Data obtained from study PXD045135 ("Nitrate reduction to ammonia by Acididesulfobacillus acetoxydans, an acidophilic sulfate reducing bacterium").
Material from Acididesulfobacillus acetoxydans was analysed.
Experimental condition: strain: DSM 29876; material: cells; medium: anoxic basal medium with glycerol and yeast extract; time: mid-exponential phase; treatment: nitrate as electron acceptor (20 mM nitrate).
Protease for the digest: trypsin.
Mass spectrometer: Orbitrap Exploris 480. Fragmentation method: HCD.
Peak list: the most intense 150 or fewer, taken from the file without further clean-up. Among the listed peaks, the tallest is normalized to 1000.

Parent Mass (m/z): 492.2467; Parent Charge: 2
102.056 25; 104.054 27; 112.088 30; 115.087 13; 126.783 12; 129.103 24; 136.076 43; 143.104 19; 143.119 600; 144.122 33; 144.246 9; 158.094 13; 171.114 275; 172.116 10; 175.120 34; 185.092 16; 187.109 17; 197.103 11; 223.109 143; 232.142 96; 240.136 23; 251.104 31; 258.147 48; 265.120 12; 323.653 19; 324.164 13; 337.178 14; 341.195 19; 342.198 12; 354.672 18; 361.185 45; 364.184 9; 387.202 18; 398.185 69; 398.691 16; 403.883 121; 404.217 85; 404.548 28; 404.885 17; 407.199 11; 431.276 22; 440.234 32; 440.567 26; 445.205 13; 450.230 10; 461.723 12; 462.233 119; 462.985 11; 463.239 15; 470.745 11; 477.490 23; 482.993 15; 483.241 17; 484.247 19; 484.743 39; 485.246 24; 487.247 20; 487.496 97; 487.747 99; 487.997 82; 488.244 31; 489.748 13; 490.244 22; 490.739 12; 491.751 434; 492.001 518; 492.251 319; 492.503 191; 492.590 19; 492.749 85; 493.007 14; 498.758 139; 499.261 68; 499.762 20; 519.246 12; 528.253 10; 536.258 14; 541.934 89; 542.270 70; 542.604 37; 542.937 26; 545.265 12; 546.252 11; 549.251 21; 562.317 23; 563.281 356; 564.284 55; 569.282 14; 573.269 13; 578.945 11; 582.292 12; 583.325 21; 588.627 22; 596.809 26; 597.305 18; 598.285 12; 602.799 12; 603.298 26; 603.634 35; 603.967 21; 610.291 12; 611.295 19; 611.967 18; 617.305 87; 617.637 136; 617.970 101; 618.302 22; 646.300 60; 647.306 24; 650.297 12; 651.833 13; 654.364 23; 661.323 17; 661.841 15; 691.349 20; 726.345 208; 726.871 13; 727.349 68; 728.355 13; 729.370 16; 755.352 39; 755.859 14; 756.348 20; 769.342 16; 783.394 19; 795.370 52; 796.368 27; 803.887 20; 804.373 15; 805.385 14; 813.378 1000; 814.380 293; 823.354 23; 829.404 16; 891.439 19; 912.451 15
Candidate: AVSYTTEGR
Confidence in the match: firm, 99%
Modified residues: none; Calculated mass: 982.4720 Da; Precursor error: +7.0 ppm; Explained intensity: 47%; Cleavages seen: 8 of 8; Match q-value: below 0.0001; Source protein: 3'-5' exoribonuclease YhaM (DEACI_0892, A0A8S0X3N2); Protein's organism: Acididesulfobacillus acetoxydans; Neutral mass: 982.479 Da
Annotated peaks:
E immonium: 102.06
R-NH3 immonium: 112.09
Y immonium: 136.08
a2: 143.12
a2 isotope: 144.12
y1-NH3: 158.09
b2: 171.11
b2 isotope: 172.12
y1: 175.12
int VS: 187.11
y4-NH3^2+: 223.11
y2: 232.14
b3-H2O: 240.14
int SY: 251.10
b3: 258.15
int YT: 265.12
y6-H2O^2+: 354.67
y3: 361.19
y7-H2O^2+: 398.19
y7-H2O^2+ isotope: 398.69
y4-NH3: 445.21
y4: 462.23
y4 isotope: 463.24
p-H2O^2+: 483.24
y5-NH3: 546.25
y5: 563.28
y5 isotope: 564.28
y6: 726.35
y6 isotope: 727.35
y6 2nd isotope: 728.36
y7-H2O: 795.37
y7-H2O isotope: 796.37
y7: 813.38
y7 isotope: 814.38
y8: 912.45